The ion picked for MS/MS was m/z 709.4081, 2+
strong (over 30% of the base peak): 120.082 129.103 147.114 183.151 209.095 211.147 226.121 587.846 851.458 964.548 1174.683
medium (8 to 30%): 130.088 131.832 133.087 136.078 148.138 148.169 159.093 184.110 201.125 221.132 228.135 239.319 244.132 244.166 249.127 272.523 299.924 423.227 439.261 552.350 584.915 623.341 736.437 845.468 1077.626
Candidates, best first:
#1 DKPLIDLSIFEK	confident, 99%
Modified residues: none
Theoretical neutral mass: 1416.7864 Da
Precursor mass error: +10.7 ppm
Matched intensity: 75%
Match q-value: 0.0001
Precursor neutral mass: 1416.802 Da
Order taken from the database: D1-K2, S8-I9, F10-E11
Peak assignments:
ion	m/z
y1 +K	147.114
y3 +FE	423.227
y5 +SI	623.341
y6 +L	736.437
y7 +D	851.458
y8 +I	964.548
y9 +L	1077.626
y10 +P	1174.683
y10 2+	587.846
b2 +DK	244.132
y1-H2O	129.103
y1-NH3	130.088
b2-H2O	226.121
PL-CO internal	183.151
LS internal	201.125
PL internal	211.147
PLID internal	439.261
immonium F	120.082

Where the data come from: The proteins underwent trypsin digestion. The spectra come from Orbitrap Fusion, and fragmentation was by HCD.